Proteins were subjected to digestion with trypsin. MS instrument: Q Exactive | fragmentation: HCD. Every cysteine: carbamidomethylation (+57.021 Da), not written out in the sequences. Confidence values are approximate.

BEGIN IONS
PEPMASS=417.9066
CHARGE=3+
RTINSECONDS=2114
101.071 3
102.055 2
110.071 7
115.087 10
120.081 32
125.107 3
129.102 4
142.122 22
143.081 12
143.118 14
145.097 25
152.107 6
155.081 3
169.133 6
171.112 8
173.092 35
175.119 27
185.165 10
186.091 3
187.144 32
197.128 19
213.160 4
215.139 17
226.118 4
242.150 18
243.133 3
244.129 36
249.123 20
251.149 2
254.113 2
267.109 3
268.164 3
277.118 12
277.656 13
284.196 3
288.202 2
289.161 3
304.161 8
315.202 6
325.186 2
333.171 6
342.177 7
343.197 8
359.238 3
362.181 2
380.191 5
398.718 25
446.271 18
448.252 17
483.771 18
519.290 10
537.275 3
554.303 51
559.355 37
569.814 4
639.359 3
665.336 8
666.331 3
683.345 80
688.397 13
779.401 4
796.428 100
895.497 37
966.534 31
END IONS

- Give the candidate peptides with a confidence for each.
  ITAAVIEHLER
Conf.: 99%
Alternative assignments: none found

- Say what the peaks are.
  {"102.06": "immonium E", "110.07": "immonium H", "115.09": "internal AA-CO", "143.08": "internal AA", "143.12": "internal AV-CO", "145.10": "internal TA-CO", "155.08": "internal TA-H2O", "171.11": "internal AV", "173.09": "internal TA", "175.12": "y1", "185.17": "internal VI-CO", "187.14": "a2", "197.13": "b2-H2O", "213.16": "internal VI", "215.14": "b2", "226.12": "internal TAA-H2O", "242.15": "internal AAV", "243.13": "internal IE", "244.13": "internal TAA", "251.15": "internal HL", "267.11": "internal EH", "268.16": "b3-H2O", "277.66": "y4 2+", "284.20": "internal AVI", "304.16": "y2", "333.17": "y5-H2O 2+", "342.18": "y5 2+", "343.20": "internal TAAV", "362.18": "internal IEH-H2O", "380.19": "internal IEH", "398.72": "y6 2+", "448.25": "y7 2+", "483.77": "y8 2+", "519.29": "y9 2+", "537.28": "y4-NH3", "554.30": "y4", "569.81": "y10 2+", "665.34": "y5-H2O", "683.35": "y5", "779.40": "y6-NH3", "796.43": "y6", "895.50": "y7", "966.53": "y8"}
Another precursor seems to contribute: FEISAIR, 2+, precursor 418.24. Ions: b2 277.12, y2 288.20, y3 359.24, y4 446.27, y5 559.36, y6 688.40